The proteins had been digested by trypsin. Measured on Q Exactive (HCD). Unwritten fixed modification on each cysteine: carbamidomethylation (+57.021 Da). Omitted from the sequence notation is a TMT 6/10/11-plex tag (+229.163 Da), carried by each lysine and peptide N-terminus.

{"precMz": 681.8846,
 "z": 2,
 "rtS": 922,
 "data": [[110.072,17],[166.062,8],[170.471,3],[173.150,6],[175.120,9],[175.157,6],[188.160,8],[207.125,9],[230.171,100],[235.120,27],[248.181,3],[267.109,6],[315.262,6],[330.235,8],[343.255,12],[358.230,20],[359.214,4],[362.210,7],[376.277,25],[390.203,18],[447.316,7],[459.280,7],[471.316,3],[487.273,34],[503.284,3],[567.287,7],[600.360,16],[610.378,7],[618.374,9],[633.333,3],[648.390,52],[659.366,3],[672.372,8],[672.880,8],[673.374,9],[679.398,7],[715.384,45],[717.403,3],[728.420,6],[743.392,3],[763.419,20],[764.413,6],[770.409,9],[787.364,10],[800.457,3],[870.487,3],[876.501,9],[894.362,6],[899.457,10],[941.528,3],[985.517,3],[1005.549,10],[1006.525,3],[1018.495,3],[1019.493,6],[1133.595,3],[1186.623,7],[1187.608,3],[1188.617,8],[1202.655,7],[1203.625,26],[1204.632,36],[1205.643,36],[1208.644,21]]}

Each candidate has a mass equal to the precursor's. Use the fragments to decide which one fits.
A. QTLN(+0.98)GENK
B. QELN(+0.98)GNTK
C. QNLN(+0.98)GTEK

Select B (QELN(+0.98)GNTK).

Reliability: high, 98%
Assignments:
m/z 230.171: tag ion
m/z 648.390: y4
m/z 715.384: b4
m/z 487.273: b2
m/z 376.277: y1
m/z 763.419: y5
m/z 358.230: b1
m/z 600.360: b3
m/z 1005.549: y7
m/z 876.501: y6
m/z 673.374: precursor-NH3 2+
m/z 330.235: a1
m/z 672.880: precursor-H2O 2+
m/z 459.280: a2